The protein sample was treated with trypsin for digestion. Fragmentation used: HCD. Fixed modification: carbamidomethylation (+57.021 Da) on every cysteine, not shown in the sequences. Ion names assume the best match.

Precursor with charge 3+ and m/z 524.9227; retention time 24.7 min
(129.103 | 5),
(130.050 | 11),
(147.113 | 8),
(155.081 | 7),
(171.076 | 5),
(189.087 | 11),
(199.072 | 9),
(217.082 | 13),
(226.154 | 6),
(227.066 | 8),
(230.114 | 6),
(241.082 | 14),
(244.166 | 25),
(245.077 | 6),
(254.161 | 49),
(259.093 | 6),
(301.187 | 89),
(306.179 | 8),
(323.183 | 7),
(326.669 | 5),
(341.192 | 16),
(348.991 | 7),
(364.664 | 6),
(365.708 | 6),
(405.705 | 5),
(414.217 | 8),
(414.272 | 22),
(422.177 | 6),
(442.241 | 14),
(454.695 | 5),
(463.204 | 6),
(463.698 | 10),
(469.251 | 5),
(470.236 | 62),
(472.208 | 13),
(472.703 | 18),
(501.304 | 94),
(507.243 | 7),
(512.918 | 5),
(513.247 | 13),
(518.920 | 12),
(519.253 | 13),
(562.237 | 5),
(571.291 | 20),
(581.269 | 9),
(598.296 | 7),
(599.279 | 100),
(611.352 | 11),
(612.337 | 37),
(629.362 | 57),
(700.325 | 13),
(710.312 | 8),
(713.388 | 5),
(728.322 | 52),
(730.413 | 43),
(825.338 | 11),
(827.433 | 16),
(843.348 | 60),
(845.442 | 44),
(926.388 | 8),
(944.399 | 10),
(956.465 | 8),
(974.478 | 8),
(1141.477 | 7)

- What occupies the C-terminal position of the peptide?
  K, that is, lysine.

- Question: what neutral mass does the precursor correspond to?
  1571.746 Da; that is (m/z − 1.00728) times 3.

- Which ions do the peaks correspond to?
  147.11 y1, 244.17 y2, 301.19 y3, 414.27 y4, 501.30 y5, 629.36 y6, 730.41 y7, 365.71 y7++, 845.44 y8, 974.48 y9, 254.16 b2, 341.19 b3, 470.24 b4, 599.28 b5, 728.32 b6, 364.66 b6++, 843.35 b7, 422.18 b7++, 944.40 b8, 472.70 b8++, 129.10 y1-H2O, 226.15 y2-H2O, 611.35 y6-H2O, 612.34 y6-NH3, 306.18 y6-H2O++, 713.39 y7-NH3, 827.43 y8-H2O, 414.22 y8-H2O++, 956.47 y9-H2O, 323.18 b3-H2O, 581.27 b5-H2O, 710.31 b6-H2O, 825.34 b7-H2O, 926.39 b8-H2O, 463.70 b8-H2O++, 1141.48 b10-H2O, 442.24 a4, 700.33 a6, 518.92 precursor-H2O+++, 155.08 internal GP, 189.09 internal SQ[+0.9840]-CO, 199.07 internal SQ[+0.9840]-H2O, 217.08 internal SQ[+0.9840], 227.07 internal ED-H2O, 230.11 internal TQ, 241.08 internal Q[+0.9840]E-H2O, 245.08 internal ED, 259.09 internal Q[+0.9840]E, 519.25 precursor-H2O+++ isotope

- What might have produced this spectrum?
  RPSQ[+0.9840]EEDTQSIGPK
Reliability: almost certain

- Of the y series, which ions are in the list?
  y1, y2, y3, y4, y5, y6, y7, y8 and y9.

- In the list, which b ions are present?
  b2, b3, b4, b5, b6, b7 and b8.

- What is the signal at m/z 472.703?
  The ion b8++ accounts for m/z 472.703: the first 8 residues (RPSQEEDT), charge 2+.